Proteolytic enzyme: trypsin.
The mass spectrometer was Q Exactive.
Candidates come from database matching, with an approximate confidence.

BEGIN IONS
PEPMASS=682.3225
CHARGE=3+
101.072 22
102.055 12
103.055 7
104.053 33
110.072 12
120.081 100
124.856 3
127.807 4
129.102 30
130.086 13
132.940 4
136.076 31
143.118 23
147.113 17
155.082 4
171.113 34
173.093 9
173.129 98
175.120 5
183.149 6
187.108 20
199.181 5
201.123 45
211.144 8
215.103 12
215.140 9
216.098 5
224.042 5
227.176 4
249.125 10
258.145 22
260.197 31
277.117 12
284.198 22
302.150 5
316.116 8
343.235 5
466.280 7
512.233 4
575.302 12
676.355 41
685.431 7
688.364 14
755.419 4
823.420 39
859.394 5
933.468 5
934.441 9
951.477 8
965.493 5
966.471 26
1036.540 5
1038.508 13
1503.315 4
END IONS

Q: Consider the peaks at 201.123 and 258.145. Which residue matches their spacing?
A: The match is glycine (G): gap 57.022, residue mass 57.021.

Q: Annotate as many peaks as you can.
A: 147.113 [y1], 260.197 [y2], 575.302 [y5], 676.355 [y6], 823.420 [y7], 951.477 [y8], 1038.508 [y9], 201.123 [b2], 258.145 [b3], 129.102 [y1-H2O], 130.086 [y1-NH3], 933.468 [y8-H2O], 173.129 [a2], 143.118 [internal-GL-CO], 155.082 [internal-TA-H2O], 171.113 [internal-GL], 173.093 [internal-TA], 216.098 [internal-SQ], 249.125 [internal-FT], 277.117 [internal-FE], 316.116 [internal-AED], 101.072 [imm Q], 102.055 [imm E], 104.053 [imm M], 120.081 [imm F]

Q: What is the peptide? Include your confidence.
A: TVGLFEDNMSQFTAEDLK, 0.99

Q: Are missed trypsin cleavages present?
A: None.

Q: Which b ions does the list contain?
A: b2 and b3.

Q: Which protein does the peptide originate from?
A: Probable acyl-CoA dehydrogenase (fadE, O32176), residues 325 to 342.

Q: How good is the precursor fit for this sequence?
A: The expected m/z is 682.3226, making the error -0.1 ppm.